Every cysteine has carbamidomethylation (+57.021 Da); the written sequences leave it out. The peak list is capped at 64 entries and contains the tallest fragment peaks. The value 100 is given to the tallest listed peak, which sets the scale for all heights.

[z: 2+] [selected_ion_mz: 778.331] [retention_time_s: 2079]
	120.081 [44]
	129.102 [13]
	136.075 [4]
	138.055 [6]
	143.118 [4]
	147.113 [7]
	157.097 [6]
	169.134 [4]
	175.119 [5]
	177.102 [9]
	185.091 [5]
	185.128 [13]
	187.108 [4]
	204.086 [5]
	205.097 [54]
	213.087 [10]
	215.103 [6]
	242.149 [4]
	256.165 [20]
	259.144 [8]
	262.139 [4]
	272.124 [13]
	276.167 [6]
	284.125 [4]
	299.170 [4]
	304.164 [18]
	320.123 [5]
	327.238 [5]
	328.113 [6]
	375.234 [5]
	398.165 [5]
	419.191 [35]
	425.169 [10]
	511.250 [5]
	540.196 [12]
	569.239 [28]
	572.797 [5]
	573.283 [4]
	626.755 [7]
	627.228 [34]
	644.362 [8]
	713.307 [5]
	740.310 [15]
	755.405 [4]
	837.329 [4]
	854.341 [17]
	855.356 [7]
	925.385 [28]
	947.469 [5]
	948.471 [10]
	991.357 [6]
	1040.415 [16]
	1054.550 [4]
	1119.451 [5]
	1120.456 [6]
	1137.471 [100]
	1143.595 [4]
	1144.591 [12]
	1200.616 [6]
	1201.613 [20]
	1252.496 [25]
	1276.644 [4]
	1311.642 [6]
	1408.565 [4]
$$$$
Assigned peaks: 147.113 (y(1)), 262.139 (y(2)), 425.169 (y(3)), 540.196 (y(4)), 627.228 (y(5)), 740.310 (y(6)), 925.385 (y(8)), 1040.415 (y(9)), 1137.471 (y(10)), 569.239 (y(10)^2), 1252.496 (y(11)), 626.755 (y(11)^2), 205.097 (b(2)), 304.164 (b(3)), 419.191 (b(4)), 129.102 (y(1)-H2O), 837.329 (y(7)-NH3), 1119.451 (y(10)-H2O), 177.102 (a(2)), 276.167 (a(3)), 157.097 (GV internal), 185.091 (DP-CO internal), 187.108 (VD-CO internal), 213.087 (DP internal), 215.103 (VD internal), 272.124 (GVD internal), 284.125 (PDA internal), 299.170 (ANL internal), 328.113 (DPD internal), 398.165 (PDAN internal), 511.250 (PDANL internal), 120.081 (imm. F), 1120.456 (y(10)-H2O isotope)
Possible peptides:
  FGVDPDANLSDM(diox)DK - fairly confident, 90%
Modified residues: dioxidation on M12
Share of listed intensity explained: 71%
Cleavages seen: 11 of 13
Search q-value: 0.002
Residues the ladder does not order: F1-G2, A7-N8

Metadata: The protease used was trypsin. The fragments were produced by HCD.